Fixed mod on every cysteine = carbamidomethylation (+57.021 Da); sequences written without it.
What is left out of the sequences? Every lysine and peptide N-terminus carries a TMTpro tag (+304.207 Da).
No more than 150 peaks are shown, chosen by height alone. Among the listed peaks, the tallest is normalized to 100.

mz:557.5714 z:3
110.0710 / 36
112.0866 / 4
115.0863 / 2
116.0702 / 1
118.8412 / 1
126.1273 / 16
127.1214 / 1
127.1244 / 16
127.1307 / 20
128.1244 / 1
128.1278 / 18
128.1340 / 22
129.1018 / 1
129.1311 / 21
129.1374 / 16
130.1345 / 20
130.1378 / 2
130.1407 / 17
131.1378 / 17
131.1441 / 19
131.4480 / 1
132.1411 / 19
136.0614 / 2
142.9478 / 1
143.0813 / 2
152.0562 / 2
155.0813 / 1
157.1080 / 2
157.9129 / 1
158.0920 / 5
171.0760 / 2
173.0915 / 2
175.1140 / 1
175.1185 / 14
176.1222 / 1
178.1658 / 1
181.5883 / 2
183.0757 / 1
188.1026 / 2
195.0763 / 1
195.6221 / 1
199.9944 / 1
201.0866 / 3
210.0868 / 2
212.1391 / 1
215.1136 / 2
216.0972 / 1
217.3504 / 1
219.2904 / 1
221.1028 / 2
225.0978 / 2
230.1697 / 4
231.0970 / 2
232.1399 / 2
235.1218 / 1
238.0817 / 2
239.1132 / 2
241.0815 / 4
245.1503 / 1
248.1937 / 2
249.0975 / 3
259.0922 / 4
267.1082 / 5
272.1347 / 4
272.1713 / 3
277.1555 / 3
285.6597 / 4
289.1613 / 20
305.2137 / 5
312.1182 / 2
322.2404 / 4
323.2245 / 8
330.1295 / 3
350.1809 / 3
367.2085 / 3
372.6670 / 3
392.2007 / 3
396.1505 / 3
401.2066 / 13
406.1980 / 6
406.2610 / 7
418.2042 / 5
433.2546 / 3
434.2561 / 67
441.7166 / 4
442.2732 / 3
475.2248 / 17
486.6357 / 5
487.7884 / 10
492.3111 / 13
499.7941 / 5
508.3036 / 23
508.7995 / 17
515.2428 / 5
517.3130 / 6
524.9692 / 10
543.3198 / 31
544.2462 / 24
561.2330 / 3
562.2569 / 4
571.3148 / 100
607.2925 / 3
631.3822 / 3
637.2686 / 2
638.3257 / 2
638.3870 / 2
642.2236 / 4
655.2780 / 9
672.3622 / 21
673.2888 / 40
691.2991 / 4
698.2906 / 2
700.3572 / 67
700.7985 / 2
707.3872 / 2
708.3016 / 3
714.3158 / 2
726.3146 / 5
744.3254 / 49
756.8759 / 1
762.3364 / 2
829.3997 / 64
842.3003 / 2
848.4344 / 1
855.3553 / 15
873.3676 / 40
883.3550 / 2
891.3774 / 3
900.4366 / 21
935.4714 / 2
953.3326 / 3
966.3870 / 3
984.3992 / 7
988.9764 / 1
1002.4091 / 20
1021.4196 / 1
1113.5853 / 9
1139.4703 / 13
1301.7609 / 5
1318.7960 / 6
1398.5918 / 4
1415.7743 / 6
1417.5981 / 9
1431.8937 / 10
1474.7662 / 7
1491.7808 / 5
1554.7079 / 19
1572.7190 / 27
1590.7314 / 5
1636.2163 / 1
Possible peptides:
#1 EHEEAES(ph)GEGGR, 0.99
Formula: C57[13C]7H101N18[15N]2O30P
Theoretical neutral mass: 1669.6906 Da
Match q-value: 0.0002
Order not fixed by the main ion series: none
Peak identities: 110.0710 (imm(H)) | 112.0866 (imm(R-NH3)) | 126.1273 (reporter ion) | 127.1214 (reporter ion) | 127.1244 (reporter ion) | 127.1307 (reporter ion) | 128.1244 (reporter ion) | 128.1278 (reporter ion) | 128.1340 (reporter ion) | 129.1311 (reporter ion) | 129.1374 (reporter ion) | 130.1345 (reporter ion) | 130.1378 (reporter ion) | 130.1407 (reporter ion) | 131.1378 (reporter ion) | 131.1441 (reporter ion) | 132.1411 (reporter ion) | 157.1080 (y1-H2O) | 158.0920 (y1-NH3) | 173.0915 (int. EA-CO) | 175.1185 (y1) | 176.1222 (y1 isotope) | 183.0757 (int. EA-H2O) | 201.0866 (int. EA) | 215.1136 (y2-NH3) | 231.0970 (int. EE-CO) | 232.1399 (y2) | 239.1132 (int. HE-CO) | 241.0815 (int. EE-H2O) | 249.0975 (int. HE-H2O) | 259.0922 (int. EE) | 267.1082 (int. HE) | 272.1347 (y3-NH3) | 277.1555 (b2-H2O^2+) | 289.1613 (y3) | 305.2137 (whole tag) | 312.1182 (int. EEA-H2O) | 330.1295 (int. EEA) | 372.6670 (y8-H3PO4^2+) | 396.1505 (int. HEE) | 406.1980 (b4-H2O^2+) | 406.2610 (a1) | 418.2042 (y4) | 434.2561 (b1) | 441.7166 (b5-H2O^2+) | 475.2248 (y5) | 515.2428 (b6^2+) | 543.3198 (a2) | 544.2462 (y6-H3PO4) | 571.3148 (b2) | 642.2236 (y6) | 672.3622 (a3) | 673.2888 (y7-H3PO4) | 700.3572 (b3) | 744.3254 (y8-H3PO4) | 829.3997 (b4) | 842.3003 (y8) | 873.3676 (y9-H3PO4) | 900.4366 (b5) | 953.3326 (y9-H2O) | 1002.4091 (y10-H3PO4) | 1139.4703 (y11-H3PO4)

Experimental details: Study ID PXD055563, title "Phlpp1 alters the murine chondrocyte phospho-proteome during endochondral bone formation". The specimen is from Mus musculus. The study asks whether the phosphatases Phlpp1 and Phlpp2 regulate endochondral ossification and how their loss changes chondrocyte signaling. Chondrocytes from wild type, Phlpp1-/-, Phlpp2-/- and Phlpp1/2 double knockout mice were profiled by TMTpro-multiplexed total and phospho-proteomics, alongside transcriptomics. Conditions of this sample: material: chondrocytes; extract: phosphopeptide enriched (Fe-NTA); fraction: 11. Peptides were generated by digestion with trypsin. The spectra were recorded on Orbitrap Fusion Lumos.